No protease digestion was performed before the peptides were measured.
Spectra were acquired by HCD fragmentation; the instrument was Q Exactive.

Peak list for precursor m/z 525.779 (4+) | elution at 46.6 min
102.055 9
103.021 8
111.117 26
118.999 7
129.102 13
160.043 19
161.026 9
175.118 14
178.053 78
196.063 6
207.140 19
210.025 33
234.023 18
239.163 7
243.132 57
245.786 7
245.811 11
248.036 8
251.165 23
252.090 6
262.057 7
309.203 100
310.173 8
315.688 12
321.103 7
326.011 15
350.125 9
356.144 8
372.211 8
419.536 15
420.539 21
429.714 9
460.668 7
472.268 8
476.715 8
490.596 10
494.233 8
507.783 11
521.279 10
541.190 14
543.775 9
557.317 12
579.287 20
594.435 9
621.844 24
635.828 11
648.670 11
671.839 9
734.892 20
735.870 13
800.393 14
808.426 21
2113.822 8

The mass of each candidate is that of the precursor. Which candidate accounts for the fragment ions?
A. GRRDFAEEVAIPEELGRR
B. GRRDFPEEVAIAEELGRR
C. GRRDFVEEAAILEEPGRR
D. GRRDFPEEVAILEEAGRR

B = GRRDFPEEVAIAEELGRR.

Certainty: very high, 99%
Assigned peaks:
m/z 102.055: immonium E
m/z 175.118: y_1+
m/z 243.132: b_4++
m/z 251.165: y_4++
m/z 315.688: y_5++
m/z 356.144: internal PEE
m/z 429.714: b_7++
m/z 472.268: y_8++
m/z 494.233: b_8++
m/z 507.783: y_9++
m/z 521.279: p-H2O++++
m/z 543.775: b_9++
m/z 557.317: y_10++
m/z 579.287: b_10++
m/z 621.844: y_11++
m/z 635.828: b_11++
m/z 734.892: y_13++
m/z 735.870: b_13++
m/z 800.393: b_14++
m/z 808.426: y_14++